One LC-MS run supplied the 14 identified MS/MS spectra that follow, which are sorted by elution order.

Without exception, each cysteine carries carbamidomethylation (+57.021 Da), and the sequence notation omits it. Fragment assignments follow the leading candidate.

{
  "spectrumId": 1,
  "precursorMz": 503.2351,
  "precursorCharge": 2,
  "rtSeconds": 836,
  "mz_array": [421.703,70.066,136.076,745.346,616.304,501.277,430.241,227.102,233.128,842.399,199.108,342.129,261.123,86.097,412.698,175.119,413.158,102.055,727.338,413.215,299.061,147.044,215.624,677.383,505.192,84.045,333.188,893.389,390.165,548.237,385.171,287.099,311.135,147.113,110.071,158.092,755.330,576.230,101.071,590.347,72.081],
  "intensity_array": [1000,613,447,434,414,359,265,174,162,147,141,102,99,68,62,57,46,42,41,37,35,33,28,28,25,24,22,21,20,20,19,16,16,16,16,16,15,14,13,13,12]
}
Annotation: 70.066 (P immonium), 84.045 (E-18 immonium), 102.055 (E immonium), 136.076 (Y immonium), 158.092 (y1-17), 175.119 (y1), 199.108 (internal-PE-28), 215.624 (y4^2+), 227.102 (internal-PE), 233.128 (a2), 261.123 (b2), 333.188 (y3), 342.129 (internal-PED), 390.165 (b3), 412.698 (y8-18^2+), 413.215 (y4-17), 421.703 (y8^2+), 430.241 (y4), 501.277 (y5), 505.192 (b4), 548.237 (a5), 576.230 (b5), 616.304 (y6), 727.338 (y7-18), 745.346 (y7), 842.399 (y8)
Best candidate: YPEDAPSAR
Estimated confidence: confident
Error: -0.7 ppm
Cleavages seen: 7 of 8
Neutral mass: 1004.456 Da

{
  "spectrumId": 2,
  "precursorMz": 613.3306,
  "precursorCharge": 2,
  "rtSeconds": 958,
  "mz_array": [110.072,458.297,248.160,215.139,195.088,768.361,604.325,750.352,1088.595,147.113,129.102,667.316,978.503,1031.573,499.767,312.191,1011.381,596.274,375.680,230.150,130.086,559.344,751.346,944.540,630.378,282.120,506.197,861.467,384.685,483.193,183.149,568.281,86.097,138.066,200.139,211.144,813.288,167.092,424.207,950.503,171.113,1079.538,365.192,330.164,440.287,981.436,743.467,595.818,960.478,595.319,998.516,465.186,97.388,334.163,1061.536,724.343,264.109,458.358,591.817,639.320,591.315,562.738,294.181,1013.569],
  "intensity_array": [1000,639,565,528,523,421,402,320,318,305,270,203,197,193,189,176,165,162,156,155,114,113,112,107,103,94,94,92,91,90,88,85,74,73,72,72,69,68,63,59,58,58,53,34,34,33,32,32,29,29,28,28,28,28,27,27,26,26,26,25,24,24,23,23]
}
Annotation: 86.097 (L/I immonium), 110.072 (H immonium), 129.102 (y1-18), 130.086 (y1-17), 147.113 (y1), 167.092 (a2), 183.149 (internal-PI-28), 195.088 (b2), 211.144 (internal-PI), 215.139 (internal-IT), 230.150 (y2-18), 248.160 (y2), 264.109 (b3-18), 282.120 (b3), 294.181 (internal-TPI-18), 312.191 (internal-TPI), 334.163 (b7^2+), 375.680 (b8-18^2+), 384.685 (b8^2+), 424.207 (b9-18^2+), 440.287 (y4-18), 458.297 (y4), 465.186 (b5-18), 483.193 (b5), 559.344 (y5), 568.281 (a6), 596.274 (b6), 604.325 (precursor-18^2+), 630.378 (y6), 639.320 (a7), 667.316 (b7), 743.467 (y7), 750.352 (b8-18), 768.361 (b8), 944.540 (y9), 950.503 (a10), 978.503 (b10), 1013.569 (y10-18), 1031.573 (y10), 1061.536 (b11-18), 1079.538 (b11), 1088.595 (y11)
Best candidate: HGSSNIATPITK
Estimated confidence: confident
Error: +0.3 ppm
Cleavages seen: 9 of 11
Neutral mass: 1224.647 Da

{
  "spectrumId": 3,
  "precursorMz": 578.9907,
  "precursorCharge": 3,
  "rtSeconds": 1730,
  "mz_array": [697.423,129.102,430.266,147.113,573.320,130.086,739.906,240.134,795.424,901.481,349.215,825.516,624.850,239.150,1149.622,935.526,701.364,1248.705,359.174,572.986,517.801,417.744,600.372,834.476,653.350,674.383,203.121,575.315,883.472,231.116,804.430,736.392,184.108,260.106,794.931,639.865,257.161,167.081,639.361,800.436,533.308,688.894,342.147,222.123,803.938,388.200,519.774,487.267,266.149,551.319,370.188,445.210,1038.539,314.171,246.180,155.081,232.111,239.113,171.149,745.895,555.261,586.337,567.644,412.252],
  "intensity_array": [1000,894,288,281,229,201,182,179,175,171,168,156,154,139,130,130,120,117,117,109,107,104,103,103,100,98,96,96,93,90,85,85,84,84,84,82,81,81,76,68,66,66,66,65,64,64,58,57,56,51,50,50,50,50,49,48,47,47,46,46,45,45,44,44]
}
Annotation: 129.102 (y1-18), 130.086 (y1-17), 147.113 (y1), 155.081 (internal-PG), 203.121 (internal-MV-28), 231.116 (internal-MV), 232.111 (internal-QM-28), 239.113 (internal-TH), 239.150 (b2-18), 240.134 (b2-17), 246.180 (y2), 257.161 (b2), 260.106 (internal-QM), 314.171 (internal-VVD), 349.215 (y7^2+), 359.174 (internal-QMV), 370.188 (b3-18), 388.200 (b3), 412.252 (y4-18), 417.744 (y8^2+), 430.266 (y4), 445.210 (internal-MVVD), 487.267 (b4), 517.801 (y10^2+), 519.774 (b9^2+), 551.319 (internal-PGLPSV), 572.986 (precursor-18^3+), 573.320 (precursor-17^3+), 575.315 (y11^2+), 586.337 (b5), 600.372 (y6), 624.850 (y12^2+), 653.350 (b12^2+), 674.383 (y13^2+), 697.423 (y7), 701.364 (b6), 736.392 (b14-18^2+), 739.906 (y14^2+), 794.931 (b15^2+), 795.424 (y15-17^2+), 800.436 (b7), 803.938 (y15^2+), 834.476 (y8), 883.472 (b8-18), 901.481 (b8), 935.526 (y9), 1038.539 (b9), 1149.622 (y11), 1248.705 (y12)
Best candidate: KQMVVDVTHPGLPSVK
Estimated confidence: confident
Error: +0.3 ppm
Cleavages seen: 13 of 15
Neutral mass: 1733.950 Da

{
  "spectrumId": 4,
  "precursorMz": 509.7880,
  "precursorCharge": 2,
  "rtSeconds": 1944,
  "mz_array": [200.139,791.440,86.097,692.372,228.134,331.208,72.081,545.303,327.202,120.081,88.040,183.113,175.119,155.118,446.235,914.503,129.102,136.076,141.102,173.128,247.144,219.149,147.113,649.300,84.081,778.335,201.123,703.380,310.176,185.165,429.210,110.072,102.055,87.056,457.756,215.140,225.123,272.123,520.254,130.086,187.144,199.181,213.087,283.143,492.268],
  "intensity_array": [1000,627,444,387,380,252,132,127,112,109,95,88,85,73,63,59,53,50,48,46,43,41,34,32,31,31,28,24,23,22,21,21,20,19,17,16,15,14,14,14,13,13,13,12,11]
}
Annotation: 72.081 (V immonium), 86.097 (L/I immonium), 87.056 (a1), 88.040 (D immonium), 120.081 (F immonium), 175.119 (y1), 200.139 (a2), 219.149 (internal-VF-28), 228.134 (b2), 247.144 (internal-VF), 272.123 (internal-VDG), 310.176 (b3-17), 327.202 (b3), 331.208 (y3), 429.210 (y4-17), 446.235 (y4), 545.303 (y5), 692.372 (y6), 791.440 (y7)
Best candidate: NIVFVDGVR
Estimated confidence: confident
Error: +0.7 ppm
Cleavages seen: 6 of 8
Neutral mass: 1017.561 Da

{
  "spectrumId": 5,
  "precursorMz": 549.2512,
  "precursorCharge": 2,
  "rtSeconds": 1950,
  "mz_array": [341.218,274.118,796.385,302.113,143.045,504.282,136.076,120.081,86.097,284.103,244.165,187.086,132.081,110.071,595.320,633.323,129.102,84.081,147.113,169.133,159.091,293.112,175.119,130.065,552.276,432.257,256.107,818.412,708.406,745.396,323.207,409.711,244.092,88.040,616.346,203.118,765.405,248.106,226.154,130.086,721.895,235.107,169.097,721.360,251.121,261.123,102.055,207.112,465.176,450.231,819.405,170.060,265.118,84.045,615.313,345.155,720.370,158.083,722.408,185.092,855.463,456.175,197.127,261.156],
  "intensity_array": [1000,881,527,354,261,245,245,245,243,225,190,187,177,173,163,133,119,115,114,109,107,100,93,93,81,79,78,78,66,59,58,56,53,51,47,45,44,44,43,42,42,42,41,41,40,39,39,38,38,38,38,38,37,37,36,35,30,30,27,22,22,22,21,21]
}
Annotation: 84.045 (E-18 immonium), 84.081 (K-17 immonium), 88.040 (a1), 102.055 (E immonium), 129.102 (y1-18), 130.086 (y1-17), 136.076 (Y immonium), 147.113 (y1), 159.091 (W immonium), 226.154 (y2-18), 244.165 (y2), 261.123 (internal-YP), 265.118 (internal-YE-28), 274.118 (a2), 284.103 (b2-18), 293.112 (internal-YE), 302.113 (b2), 323.207 (y3-18), 341.218 (y3), 456.175 (internal-YEY), 465.176 (b3), 504.282 (y4), 615.313 (y5-18), 633.323 (y5), 796.385 (y6)
Best candidate: DWYEYPPK
Estimated confidence: confident
Error: +1.2 ppm
Cleavages seen: 6 of 7
Neutral mass: 1096.488 Da

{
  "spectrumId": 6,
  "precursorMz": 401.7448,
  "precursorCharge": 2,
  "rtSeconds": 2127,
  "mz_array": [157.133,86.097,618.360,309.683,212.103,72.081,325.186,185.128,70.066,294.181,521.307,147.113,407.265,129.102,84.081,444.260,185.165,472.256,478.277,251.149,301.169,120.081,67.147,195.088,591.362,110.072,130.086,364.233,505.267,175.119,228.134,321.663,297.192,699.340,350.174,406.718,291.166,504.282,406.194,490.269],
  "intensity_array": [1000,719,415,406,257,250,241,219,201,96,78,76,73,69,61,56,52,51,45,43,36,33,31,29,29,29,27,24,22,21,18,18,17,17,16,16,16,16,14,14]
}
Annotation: 70.066 (P immonium), 84.081 (K-17 immonium), 86.097 (L/I immonium), 120.081 (F immonium), 129.102 (y1-18), 130.086 (y1-17), 147.113 (y1), 157.133 (a2), 185.128 (b2), 212.103 (internal-PN), 228.134 (internal-NI), 294.181 (y2), 301.169 (y5-17^2+), 309.683 (y5^2+), 325.186 (internal-LPN), 407.265 (y3), 472.256 (internal-PNIF), 504.282 (y4-17), 521.307 (y4), 618.360 (y5)
Best candidate: ALPNIFK
Estimated confidence: confident
Error: +0.2 ppm
Cleavages seen: 5 of 6
Neutral mass: 801.475 Da

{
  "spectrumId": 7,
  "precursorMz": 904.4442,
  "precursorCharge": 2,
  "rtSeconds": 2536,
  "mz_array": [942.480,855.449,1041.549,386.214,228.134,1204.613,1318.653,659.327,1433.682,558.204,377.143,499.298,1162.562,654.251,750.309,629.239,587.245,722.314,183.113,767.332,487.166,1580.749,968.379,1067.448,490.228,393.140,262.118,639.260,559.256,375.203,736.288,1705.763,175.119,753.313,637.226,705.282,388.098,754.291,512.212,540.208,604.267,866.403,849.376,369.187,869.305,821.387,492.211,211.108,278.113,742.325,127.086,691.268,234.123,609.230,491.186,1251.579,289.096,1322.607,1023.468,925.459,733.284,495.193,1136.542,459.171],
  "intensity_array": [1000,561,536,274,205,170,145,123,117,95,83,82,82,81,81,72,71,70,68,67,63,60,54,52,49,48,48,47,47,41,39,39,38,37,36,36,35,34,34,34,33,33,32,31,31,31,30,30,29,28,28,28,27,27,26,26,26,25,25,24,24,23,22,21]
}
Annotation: 175.119 (y1), 211.108 (b2-17), 228.134 (b2), 234.123 (internal-NF-28), 262.118 (internal-NF), 278.113 (internal-NY), 369.187 (y3-17), 375.203 (b3), 377.143 (internal-NFD), 386.214 (y3), 393.140 (internal-DNY), 490.228 (b4), 491.186 (internal-NFDN), 492.211 (internal-DNYV), 499.298 (y4), 540.208 (internal-FDNY), 587.245 (b5-17), 604.267 (b5), 659.327 (y5), 750.309 (b6-17), 767.332 (b6), 849.376 (b7-17), 855.449 (y7), 866.403 (b7), 925.459 (y8-17), 942.480 (y8), 1041.549 (y9), 1204.613 (y10), 1318.653 (y11), 1433.682 (y12), 1580.749 (y13)
Best candidate: INFDNYVSPVCLPNR
Estimated confidence: confident
Error: +0.9 ppm
Cleavages seen: 11 of 14
Neutral mass: 1806.874 Da

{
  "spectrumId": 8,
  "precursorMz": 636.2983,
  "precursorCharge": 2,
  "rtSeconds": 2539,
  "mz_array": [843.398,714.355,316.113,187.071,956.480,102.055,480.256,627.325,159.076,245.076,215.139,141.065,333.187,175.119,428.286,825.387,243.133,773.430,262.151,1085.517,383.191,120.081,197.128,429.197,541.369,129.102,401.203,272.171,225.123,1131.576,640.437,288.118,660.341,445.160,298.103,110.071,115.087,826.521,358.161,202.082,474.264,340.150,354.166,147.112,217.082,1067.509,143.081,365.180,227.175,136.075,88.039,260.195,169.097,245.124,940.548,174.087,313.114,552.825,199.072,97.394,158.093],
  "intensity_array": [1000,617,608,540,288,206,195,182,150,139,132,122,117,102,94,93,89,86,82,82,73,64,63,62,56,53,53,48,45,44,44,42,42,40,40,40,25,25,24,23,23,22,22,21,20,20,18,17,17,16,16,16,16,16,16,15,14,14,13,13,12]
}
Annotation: 88.039 (D immonium), 102.055 (E immonium), 120.081 (F immonium), 158.093 (y1-17), 159.076 (a2), 175.119 (y1), 187.071 (b2), 199.072 (internal-ES-18), 215.139 (internal-EI-28), 217.082 (internal-ES), 225.123 (internal-EI-18), 243.133 (internal-EI), 245.076 (internal-DE), 245.124 (y2-17), 262.151 (y2), 288.118 (a3), 298.103 (b3-18), 316.113 (b3), 333.187 (y3), 340.150 (internal-DEI-18), 358.161 (internal-DEI), 401.203 (a4), 429.197 (b4), 480.256 (y4), 627.325 (y5), 714.355 (y6), 825.387 (y7-18), 843.398 (y7), 956.480 (y8), 1067.509 (y9-18), 1085.517 (y9)
Best candidate: ADEIESFFASR
Estimated confidence: confident
Error: -0.7 ppm
Cleavages seen: 9 of 10
Neutral mass: 1270.582 Da

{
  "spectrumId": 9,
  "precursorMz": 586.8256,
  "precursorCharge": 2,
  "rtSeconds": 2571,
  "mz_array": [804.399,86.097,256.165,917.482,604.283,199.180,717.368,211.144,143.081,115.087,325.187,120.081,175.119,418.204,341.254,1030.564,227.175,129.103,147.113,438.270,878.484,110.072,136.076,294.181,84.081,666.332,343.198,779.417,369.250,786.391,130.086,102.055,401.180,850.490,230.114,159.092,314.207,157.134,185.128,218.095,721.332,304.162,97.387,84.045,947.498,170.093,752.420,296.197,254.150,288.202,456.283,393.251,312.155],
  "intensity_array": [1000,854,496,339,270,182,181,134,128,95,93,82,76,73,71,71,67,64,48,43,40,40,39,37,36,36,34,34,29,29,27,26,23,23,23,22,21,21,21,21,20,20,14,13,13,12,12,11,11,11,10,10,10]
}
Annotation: 84.045 (E-18 immonium), 86.097 (L/I immonium), 102.055 (E immonium), 115.087 (a2), 143.081 (b2), 157.134 (internal-AL-28), 159.092 (W immonium), 175.119 (y1), 185.128 (internal-AL), 199.180 (internal-LI-28), 227.175 (internal-LI), 256.165 (b3), 296.197 (internal-LIS-18), 304.162 (y2), 314.207 (internal-LIS), 341.254 (a4), 369.250 (b4), 401.180 (y3-17), 418.204 (y3), 438.270 (b5-18), 456.283 (b5), 604.283 (y4), 717.368 (y5), 786.391 (y6-18), 804.399 (y6), 917.482 (y7), 1030.564 (y8)
Best candidate: AALISLWNER
Estimated confidence: confident
Error: +1.4 ppm
Cleavages seen: 8 of 9
Neutral mass: 1171.637 Da

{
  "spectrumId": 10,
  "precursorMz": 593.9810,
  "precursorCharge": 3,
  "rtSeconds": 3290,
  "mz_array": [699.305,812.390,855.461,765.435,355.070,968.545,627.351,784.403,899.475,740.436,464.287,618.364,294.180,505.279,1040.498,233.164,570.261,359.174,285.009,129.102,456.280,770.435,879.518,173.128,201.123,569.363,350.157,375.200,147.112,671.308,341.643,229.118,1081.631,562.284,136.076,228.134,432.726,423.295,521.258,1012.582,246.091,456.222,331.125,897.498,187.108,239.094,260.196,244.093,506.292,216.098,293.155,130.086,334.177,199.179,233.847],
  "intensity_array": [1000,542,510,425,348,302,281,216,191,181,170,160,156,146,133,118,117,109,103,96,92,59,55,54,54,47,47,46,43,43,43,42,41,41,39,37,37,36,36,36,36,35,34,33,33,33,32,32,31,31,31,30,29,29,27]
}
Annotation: 129.102 (y1-18), 130.086 (y1-17), 136.076 (Y immonium), 147.112 (y1), 201.123 (internal-LD-28), 216.098 (internal-NE-28), 229.118 (internal-LD), 244.093 (internal-NE), 294.180 (y2), 334.177 (internal-LYG), 341.643 (b6-17^2+), 350.157 (b6^2+), 456.222 (b4), 464.287 (y4), 570.261 (b5), 627.351 (y5), 671.308 (a6), 699.305 (b6), 740.436 (y6), 812.390 (b7), 855.461 (y7), 968.545 (y8), 1040.498 (b9), 1081.631 (y9)
Best candidate: RPSDNELLDLYGLFK
Estimated confidence: confident
Error: +0.5 ppm
Cleavages seen: 10 of 14
Neutral mass: 1778.921 Da
Probable co-eluting peptide: KLDVLSNELFINMLK, 3+, precursor 593.00. Ions: 260.196 (y2), 456.280 (b4), 505.279 (y4), 569.363 (b5), 618.364 (y5), 765.435 (y6), 770.435 (b7)

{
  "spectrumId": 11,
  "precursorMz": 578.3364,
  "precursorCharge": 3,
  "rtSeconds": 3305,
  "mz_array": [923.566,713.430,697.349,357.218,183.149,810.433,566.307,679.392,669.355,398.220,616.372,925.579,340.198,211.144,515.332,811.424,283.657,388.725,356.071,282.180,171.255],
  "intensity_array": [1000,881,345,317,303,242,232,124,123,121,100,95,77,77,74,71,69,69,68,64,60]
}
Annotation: 183.149 (internal-IP-28), 211.144 (internal-IP), 282.180 (internal-PAI), 357.218 (y6^2+), 398.220 (internal-IFH), 515.332 (y4), 566.307 (internal-PAIFH), 616.372 (y5), 669.355 (a6), 679.392 (internal-PAIFHI), 697.349 (b6), 713.430 (y6), 810.433 (b7), 923.566 (y8)
Best candidate: MPAIFHIPLPTLVQR
Estimated confidence: probable
Error: +0.9 ppm
Cleavages seen: 5 of 14
Neutral mass: 1731.987 Da

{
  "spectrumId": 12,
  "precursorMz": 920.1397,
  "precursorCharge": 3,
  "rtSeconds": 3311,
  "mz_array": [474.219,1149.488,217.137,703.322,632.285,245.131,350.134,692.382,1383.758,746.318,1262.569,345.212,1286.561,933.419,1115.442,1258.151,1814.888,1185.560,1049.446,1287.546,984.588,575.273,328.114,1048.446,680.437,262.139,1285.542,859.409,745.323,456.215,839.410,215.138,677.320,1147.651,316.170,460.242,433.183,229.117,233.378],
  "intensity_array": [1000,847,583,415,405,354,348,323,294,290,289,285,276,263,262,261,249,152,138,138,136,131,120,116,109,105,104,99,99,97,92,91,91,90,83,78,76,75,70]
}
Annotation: 215.138 (internal-TL), 217.137 (a2), 229.117 (internal-LD), 245.131 (b2), 262.139 (y2), 316.170 (b3), 328.114 (internal-PDD), 456.215 (y4-18), 474.219 (y4), 575.273 (y5), 632.285 (y6), 692.382 (b13^2+), 703.322 (y7), 933.419 (y9), 1048.446 (y10), 1049.446 (y10 isotope), 1149.488 (y11), 1262.569 (y12), 1383.758 (b13)
Best candidate: IMAGTTLEKPLLDILTDTEAGTPDDK
Estimated confidence: probable
Error: -0.8 ppm
Cleavages seen: 12 of 25
Neutral mass: 2757.397 Da

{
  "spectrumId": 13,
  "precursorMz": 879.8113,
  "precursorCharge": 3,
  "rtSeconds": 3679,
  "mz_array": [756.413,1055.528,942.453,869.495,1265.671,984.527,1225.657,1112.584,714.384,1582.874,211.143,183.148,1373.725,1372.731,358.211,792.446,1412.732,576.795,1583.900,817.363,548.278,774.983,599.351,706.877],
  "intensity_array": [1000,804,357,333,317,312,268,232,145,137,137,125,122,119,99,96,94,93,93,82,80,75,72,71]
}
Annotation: 183.148 (internal-IP-28), 211.143 (internal-IP), 358.211 (internal-PIF), 548.278 (y9-17^2+), 576.795 (b12^2+), 599.351 (internal-PIFLQ), 706.877 (b14^2+), 714.384 (internal-PIFLQD), 756.413 (y6), 869.495 (y7), 942.453 (b10), 984.527 (y8), 1055.528 (b11), 1112.584 (y9), 1225.657 (y10), 1265.671 (b13), 1372.731 (y11), 1373.725 (y11 isotope), 1412.732 (b14), 1582.874 (y13)
Best candidate: KPVADGTSDAIPIFLQDIPSLFHR
Estimated confidence: probable
Error: +6.0 ppm
Cleavages seen: 9 of 23
Neutral mass: 2636.412 Da

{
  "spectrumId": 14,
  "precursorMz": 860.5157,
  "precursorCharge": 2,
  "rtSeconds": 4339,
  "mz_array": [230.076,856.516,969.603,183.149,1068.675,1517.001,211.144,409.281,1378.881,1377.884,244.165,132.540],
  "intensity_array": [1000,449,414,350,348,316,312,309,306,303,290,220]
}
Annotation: 183.149 (internal-LP-28), 211.144 (internal-LP), 230.076 (b2), 244.165 (y2), 409.281 (internal-PIVV), 856.516 (y8), 969.603 (y9), 1068.675 (y10), 1377.884 (y13), 1378.881 (y13 isotope)
Best candidate: DNLPIVVIGLTLLDPK
Estimated confidence: probable
Error: -0.8 ppm
Cleavages seen: 6 of 15
Neutral mass: 1719.017 Da

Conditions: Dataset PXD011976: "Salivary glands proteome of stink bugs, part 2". Sample from Nezara viridula. The sample: material: salivary glands; sex and stage: mature female; extract: soluble protein extract, trypsin digest. For digestion, trypsin was used. Acquisition instrument: Q Exactive Plus.